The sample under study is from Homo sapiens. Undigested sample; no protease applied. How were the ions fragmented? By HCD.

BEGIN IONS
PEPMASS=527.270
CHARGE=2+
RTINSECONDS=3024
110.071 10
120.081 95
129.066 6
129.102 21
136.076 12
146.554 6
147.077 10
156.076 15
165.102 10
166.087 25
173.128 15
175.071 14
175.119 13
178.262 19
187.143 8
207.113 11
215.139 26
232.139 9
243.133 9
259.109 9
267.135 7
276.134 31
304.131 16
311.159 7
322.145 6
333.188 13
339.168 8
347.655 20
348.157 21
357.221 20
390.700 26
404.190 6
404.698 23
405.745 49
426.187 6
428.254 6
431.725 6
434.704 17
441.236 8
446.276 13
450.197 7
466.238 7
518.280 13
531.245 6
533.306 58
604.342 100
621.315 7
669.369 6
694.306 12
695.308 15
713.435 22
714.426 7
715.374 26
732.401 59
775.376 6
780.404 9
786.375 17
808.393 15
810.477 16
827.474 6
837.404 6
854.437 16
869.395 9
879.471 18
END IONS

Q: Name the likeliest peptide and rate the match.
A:
  SSFQASLTGR (0.99)

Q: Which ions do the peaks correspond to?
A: {"604.34": "y6+", "120.08": "imm(F)", "732.40": "y7+", "533.31": "y5+", "276.13": "internal FQ", "715.37": "y7-NH3+", "215.14": "internal LT", "879.47": "y8+", "304.13": "b3-H2O+", "175.07": "b2+", "446.28": "y4+", "175.12": "y1+", "333.19": "y3+", "147.08": "a2+", "232.14": "y2+", "187.14": "internal LT-CO", "450.20": "b4+", "431.73": "y8-NH3++", "322.15": "b3+"}

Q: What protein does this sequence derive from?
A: Transmembrane protein 214 (TMEM214, Q6NUQ4), residues 505 to 514.

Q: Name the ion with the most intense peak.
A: The peak at m/z 604.342 belongs to y6+, i.e. the last 6 residues (ASLTGR), charge 1+.